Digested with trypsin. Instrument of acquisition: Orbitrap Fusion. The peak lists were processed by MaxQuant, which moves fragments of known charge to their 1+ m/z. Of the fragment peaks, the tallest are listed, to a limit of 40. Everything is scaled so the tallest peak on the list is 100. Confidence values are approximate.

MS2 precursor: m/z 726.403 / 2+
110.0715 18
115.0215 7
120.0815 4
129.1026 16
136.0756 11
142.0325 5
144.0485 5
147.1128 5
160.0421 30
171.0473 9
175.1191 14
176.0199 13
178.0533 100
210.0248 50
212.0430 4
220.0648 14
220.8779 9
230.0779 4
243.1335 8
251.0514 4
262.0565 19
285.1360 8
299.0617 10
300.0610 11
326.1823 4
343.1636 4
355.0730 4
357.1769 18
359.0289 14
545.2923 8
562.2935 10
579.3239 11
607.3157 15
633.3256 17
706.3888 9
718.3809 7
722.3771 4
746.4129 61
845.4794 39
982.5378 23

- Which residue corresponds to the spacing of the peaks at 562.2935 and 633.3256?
  The two peaks differ by 71.0321; this matches alanine (A), residue mass 71.0371.

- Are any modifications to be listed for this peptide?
  No modification to report.

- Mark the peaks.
  - 175.1191: y1
- 562.2935: y5
- 633.3256: y6
- 746.4129: y7
- 845.4794: y8
- 982.5378: y9
- 243.1335: b2
- 357.1769: b3
- 607.3157: b5
- 706.3888: b6
- 579.3239: a5
- 110.0715: immonium H

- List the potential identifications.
  1. LENLHVLAASQTR (confidence 99%)

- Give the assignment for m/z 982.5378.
  The ion observed at m/z 982.5378 is y9. It represents the last 9 residues (HVLAASQTR), charge 1+.

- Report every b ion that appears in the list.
  b2, b3, b5 and b6.

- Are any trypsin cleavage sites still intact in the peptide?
  None.